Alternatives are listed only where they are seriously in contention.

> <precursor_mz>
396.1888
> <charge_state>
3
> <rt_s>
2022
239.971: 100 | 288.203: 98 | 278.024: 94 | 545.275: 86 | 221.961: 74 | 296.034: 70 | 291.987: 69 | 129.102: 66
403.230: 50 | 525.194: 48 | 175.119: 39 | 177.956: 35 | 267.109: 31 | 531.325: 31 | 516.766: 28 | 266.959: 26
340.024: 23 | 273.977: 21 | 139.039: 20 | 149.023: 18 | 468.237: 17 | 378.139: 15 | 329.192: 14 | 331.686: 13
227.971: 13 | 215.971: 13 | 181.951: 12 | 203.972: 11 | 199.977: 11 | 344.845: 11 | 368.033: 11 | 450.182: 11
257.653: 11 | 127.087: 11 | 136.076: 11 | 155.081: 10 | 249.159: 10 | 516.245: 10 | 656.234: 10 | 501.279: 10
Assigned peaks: y1 175.12 | y2 288.20 | y3 403.23 | y4 531.33 | y5^2+ 331.69 | b2 267.11 | b4 525.19 | b5 656.23 | b7^2+ 450.18 | y4-NH3^2+ 257.65 | y8-H2O^2+ 516.25 | b3-H2O 378.14
Putative peptide: HEEEMKDLR (confidence 99%)
Molecular formula: C48H79N15O18S | Theoretical neutral mass: 1185.5448 Da | Precursor mass error: -0.2 ppm | Matched intensity: 29% | Backbone bonds with an ion: 6 of 8 | Source protein: Keratin, type I cytoskeletal 10 (KRT10, P13645) | Location: 287-295 | Protein's organism: Homo sapiens | Precursor neutral mass: 1185.545 Da

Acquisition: Source species: Homo sapiens. Conditions of this sample: strain: LX-2; material: hepatic stellate cell lysate (in vitro labeling); comparison: 20 µM DP-PT probe versus 20 µM DP-PT probe plus 100 µM DP. The digestion used trypsin. Instrument and fragmentation method: Q Exactive, HCD.